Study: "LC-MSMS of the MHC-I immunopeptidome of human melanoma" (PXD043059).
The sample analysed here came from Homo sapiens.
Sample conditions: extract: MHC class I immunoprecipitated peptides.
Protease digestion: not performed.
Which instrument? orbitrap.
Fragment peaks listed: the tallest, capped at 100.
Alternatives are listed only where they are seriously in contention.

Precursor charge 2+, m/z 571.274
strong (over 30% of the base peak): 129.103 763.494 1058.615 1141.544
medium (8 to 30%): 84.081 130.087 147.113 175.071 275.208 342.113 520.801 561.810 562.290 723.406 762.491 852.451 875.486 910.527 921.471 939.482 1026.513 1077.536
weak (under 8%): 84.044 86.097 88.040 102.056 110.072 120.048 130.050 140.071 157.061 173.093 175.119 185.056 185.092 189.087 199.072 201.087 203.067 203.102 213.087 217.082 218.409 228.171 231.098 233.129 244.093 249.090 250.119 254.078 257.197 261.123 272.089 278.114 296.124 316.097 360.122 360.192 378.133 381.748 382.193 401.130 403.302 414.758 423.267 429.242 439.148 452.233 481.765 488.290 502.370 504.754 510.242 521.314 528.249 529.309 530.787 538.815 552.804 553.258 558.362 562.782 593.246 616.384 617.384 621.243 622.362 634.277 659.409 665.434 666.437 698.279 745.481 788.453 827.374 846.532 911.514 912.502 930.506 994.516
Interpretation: DSSETTM[Oxidation]VKK
How sure: 99%
Modified residues: oxidation on M7
Monoisotopic mass: 1140.5333 Da
Protein: SUMO-activating enzyme subunit 1 (SAE1, Q9UBE0)
Location: 200-209
Observed mass: 1140.533 Da
Order not fixed by the main ion series: M7-V8
Explained peaks: 84.044 [imm E-18] | 84.081 [imm K-17] | 88.040 [a1] | 102.056 [imm E] | 129.103 [y1-18] | 130.087 [y1-17] | 147.113 [y1] | 175.071 [a2] | 185.056 [b2-18] | 203.067 [b2] | 257.197 [y2-18] | 272.089 [b3-18] | 275.208 [y2] | 401.130 [b4-18] | 504.754 [y9-18^2+] | 521.314 [y4] | 558.362 [y5-64] | 593.246 [a6] | 621.243 [b6] | 622.362 [y5] | 659.409 [y6-64] | 723.406 [y6] | 788.453 [y7-64] | 852.451 [y7] | 875.486 [y8-64] | 921.471 [y8-18] | 939.482 [y8] | 1026.513 [y9] | 1141.544 [p]
Likely also present: ETM[Oxidation]PYVKKK (2+), giving 231.098 [b2] | 378.133 [b3] | 403.302 [y3] | 502.370 [y4] | 665.434 [y5] | 762.491 [y6]